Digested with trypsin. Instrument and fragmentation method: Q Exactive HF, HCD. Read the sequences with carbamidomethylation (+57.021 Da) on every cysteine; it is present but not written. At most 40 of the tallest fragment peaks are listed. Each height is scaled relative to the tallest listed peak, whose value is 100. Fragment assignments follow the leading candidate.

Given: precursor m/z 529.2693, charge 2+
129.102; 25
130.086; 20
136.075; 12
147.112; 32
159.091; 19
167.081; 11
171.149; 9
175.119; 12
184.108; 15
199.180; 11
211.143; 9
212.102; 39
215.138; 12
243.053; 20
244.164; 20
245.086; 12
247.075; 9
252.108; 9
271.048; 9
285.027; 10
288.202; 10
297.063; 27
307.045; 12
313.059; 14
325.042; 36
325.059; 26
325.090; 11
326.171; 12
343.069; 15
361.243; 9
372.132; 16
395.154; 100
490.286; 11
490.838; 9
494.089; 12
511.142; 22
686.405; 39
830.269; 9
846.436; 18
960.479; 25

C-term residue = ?
K, that is, lysine.

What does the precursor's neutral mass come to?
Subtract 1.00728 from the m/z and multiply the result by 2: 1056.524 Da.

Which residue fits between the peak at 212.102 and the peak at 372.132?
The spacing of 160.030 matches cysteine (C) with carbamidomethylation, whose residue mass is 160.031.

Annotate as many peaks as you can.
686.41 y6, 212.10 b2, 147.11 y1, 129.10 y1-H2O, 960.48 y8, 130.09 y1-NH3, 846.44 y7, 372.13 b3, 184.11 a2, 326.17 int(PVE), 490.29 y4, 361.24 y3

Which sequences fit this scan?
PNCPVETLK
Posterior probability: 0.99

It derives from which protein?
Cyclin-dependent kinase 7 (CDK7, P50613), residues 310 to 318.

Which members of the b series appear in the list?
b2 and b3.